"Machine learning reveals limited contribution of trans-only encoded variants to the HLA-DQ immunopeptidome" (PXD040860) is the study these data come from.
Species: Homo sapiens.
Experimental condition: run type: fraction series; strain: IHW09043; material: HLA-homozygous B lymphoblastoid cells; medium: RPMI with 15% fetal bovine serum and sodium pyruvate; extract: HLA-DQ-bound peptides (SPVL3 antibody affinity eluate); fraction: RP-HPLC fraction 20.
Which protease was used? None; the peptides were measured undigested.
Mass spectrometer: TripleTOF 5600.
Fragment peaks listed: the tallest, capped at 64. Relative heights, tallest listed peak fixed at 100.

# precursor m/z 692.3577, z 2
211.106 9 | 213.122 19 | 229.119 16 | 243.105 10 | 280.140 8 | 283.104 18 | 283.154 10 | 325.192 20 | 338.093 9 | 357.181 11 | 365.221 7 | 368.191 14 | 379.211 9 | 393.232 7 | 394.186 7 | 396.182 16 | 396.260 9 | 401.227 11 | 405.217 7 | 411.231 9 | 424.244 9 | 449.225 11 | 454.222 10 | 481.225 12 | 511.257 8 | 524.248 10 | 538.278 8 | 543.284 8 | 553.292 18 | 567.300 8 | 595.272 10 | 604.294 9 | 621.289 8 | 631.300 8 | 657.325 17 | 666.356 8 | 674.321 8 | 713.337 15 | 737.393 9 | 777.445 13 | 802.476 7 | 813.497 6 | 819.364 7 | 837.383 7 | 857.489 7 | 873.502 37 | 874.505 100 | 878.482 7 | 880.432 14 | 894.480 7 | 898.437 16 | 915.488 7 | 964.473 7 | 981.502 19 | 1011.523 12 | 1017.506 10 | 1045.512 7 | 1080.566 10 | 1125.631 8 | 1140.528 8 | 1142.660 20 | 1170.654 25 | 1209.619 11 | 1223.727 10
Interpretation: EVSVGANPVQVEVG
P(correct): 90%
Other candidates: -
Modifications: none
Chemical formula: C59H98N16O22
Theoretical neutral mass: 1382.7042 Da
Intensity explained: 13%
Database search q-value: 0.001
From protein: SPARC (SPARC, P09486)
Location: 40-53
Protein's organism: Homo sapiens
Observed mass: 1382.701 Da
Order taken from the database: E1-V2, S3-A6, P8-Q10, V13-G14
Ion assignments: b2-H2O 211.106; b2 229.119; b6 543.284; b7 657.325; y9-H2O 894.480; b10-NH3 964.473; b10 981.502; b11 1080.566; b12 1209.619